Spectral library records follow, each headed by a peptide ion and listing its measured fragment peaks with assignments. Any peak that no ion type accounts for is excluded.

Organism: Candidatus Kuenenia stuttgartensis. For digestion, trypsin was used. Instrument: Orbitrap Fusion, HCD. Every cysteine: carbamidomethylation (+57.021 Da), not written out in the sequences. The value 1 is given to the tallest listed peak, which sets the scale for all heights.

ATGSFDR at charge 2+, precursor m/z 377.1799
120.081   0.16 imm. F
145.098   0.38 a2+
155.082   0.08 b2-H2O+
158.093   0.06 y1-NH3+
159.077   0.07 int TG
173.093   0.15 b2+
175.120   0.47 y1+
212.104   0.04 b3-H2O+
263.104   0.05 int FD
273.121   0.11 y2-NH3+
282.134   0.05 y5-H2O++
290.147   0.12 y2+
420.189   0.06 y3-NH3+
437.216   0.15 y3+
524.249   0.24 y4+
563.260   0.11 y5-H2O+
581.271   1.00 y5+
682.319   0.16 y6+
Match probability: 0.99

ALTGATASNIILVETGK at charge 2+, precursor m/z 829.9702
129.103   0.11 y1-H2O+
147.114   0.06 y1+
157.134   0.47 a2+
159.077   0.14 int TG
185.129   0.43 b2+
204.135   0.17 y2+
212.104   0.09 int TGA-H2O
215.140   0.07 int LT
230.115   0.29 int TGA
286.178   0.15 b3+
301.152   0.28 int GATA
305.183   0.35 y3+
325.189   0.14 b4-H2O+
331.163   0.09 int TGAT
343.199   0.09 b4+
386.242   0.16 a5+
396.226   0.15 b5-H2O+
414.237   0.17 b5+
416.216   0.22 y4-H2O+
434.227   0.70 y4+
497.274   0.20 b6-H2O+
515.285   0.12 b6+
533.296   0.43 y5+
568.312   0.14 b7-H2O+
586.323   0.08 b7+
646.380   0.68 y6+
728.908   0.13 y15-H2O++
759.465   0.62 y7+
820.968   0.07 parent-H2O++
872.550   0.21 y8+
882.472   0.08 b10-H2O+
900.483   0.10 b10+
986.592   0.32 y9+
995.557   0.07 b11-H2O+
1055.616   0.06 y10-H2O+
1073.625   1.00 y10+
1144.662   0.75 y11+
1227.699   0.06 y12-H2O+
1245.710   0.88 y12+
1316.747   0.21 y13+
1355.761   0.06 y14-H2O+
1373.769   0.46 y14+
1474.818   0.22 y15+
Match probability: 0.99